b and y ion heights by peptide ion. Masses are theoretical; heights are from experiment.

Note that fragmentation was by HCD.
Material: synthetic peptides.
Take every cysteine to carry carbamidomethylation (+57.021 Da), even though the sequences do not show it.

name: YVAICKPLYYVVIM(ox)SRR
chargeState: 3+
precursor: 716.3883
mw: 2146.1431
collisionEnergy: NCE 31
peak_list:
- [175.1190, 29, "y1"]
- [263.1390, 100, "b2"]
- [334.1761, 80, "b3"]
- [389.2236, 3, "y6^2"]
- [418.2521, 3, "y3"]
- [447.2602, 6, "b4"]
- [601.8212, 3, "y9^2"]
- [636.3283, 6, "b10^2"]
- [658.3632, 5, "y10^2"]
- [706.8896, 84, "y11^2"]
- [735.3858, 4, "b6"]
- [735.3967, 4, "b12^2"]
- [770.9371, 39, "y12^2"]
- [777.4399, 2, "y6"]
- [832.4386, 2, "b7"]
- [850.9524, 94, "y13^2"]
- [876.5084, 17, "y7"]
- [907.4944, 35, "y14^2"]
- [943.0129, 90, "y15^2"]
- [1039.5717, 3, "y8"]
- [1108.5859, 3, "b9"]
- [1412.7719, 4, "y11"]

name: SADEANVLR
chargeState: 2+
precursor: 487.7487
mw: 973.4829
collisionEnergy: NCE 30
peak_list:
- [159.0764, 41, "b2"]
- [175.1190, 11, "y1"]
- [274.1034, 19, "b3"]
- [288.2030, 12, "y2"]
- [387.2714, 8, "y3"]
- [403.1460, 3, "b4"]
- [408.7141, 2, "y7^2"]
- [444.2327, 1, "y8^2"]
- [474.1831, 1, "b5"]
- [501.3144, 27, "y4"]
- [572.3515, 51, "y5"]
- [588.2260, 1, "b6"]
- [687.2944, 1, "b7"]
- [701.3940, 35, "y6"]
- [816.4210, 100, "y7"]
- [887.4581, 5, "y8"]

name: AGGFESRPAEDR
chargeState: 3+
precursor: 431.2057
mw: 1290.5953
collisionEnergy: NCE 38
peak_list:
- [129.0659, 41, "b2"]
- [175.1190, 100, "y1"]
- [186.0873, 6, "b3"]
- [290.1459, 20, "y2"]
- [294.1428, 9, "y5^2"]
- [415.7094, 36, "y7^2"]
- [480.2307, 29, "y8^2"]
- [490.2256, 8, "y4"]
- [553.7649, 9, "y9^2"]
- [582.2756, 22, "y10^2"]
- [587.2784, 50, "y5"]
- [610.7864, 29, "y11^2"]

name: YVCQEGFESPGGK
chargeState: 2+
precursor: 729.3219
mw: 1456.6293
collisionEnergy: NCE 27
peak_list:
- [147.1128, 2, "y1"]
- [204.1343, 4, "y2"]
- [261.1557, 6, "y3"]
- [263.1390, 35, "b2"]
- [358.2085, 67, "y4"]
- [423.1697, 28, "b3"]
- [445.2405, 37, "y5"]
- [518.2407, 2, "y10^2"]
- [551.2283, 8, "b4"]
- [574.2831, 20, "y6"]
- [598.2560, 100, "y11^2"]
- [647.7902, 7, "y12^2"]
- [680.2708, 12, "b5"]
- [721.3515, 12, "y7"]
- [737.2923, 2, "b6"]
- [778.3730, 68, "y8"]
- [884.3607, 2, "b7"]
- [907.4156, 52, "y9"]
- [1013.4033, 3, "b8"]
- [1035.4741, 28, "y10"]
- [1100.4353, 3, "b9"]
- [1195.5048, 64, "y11"]
- [1197.4882, 1, "b10"]
- [1254.5095, 1, "b11"]
- [1294.5732, 2, "y12"]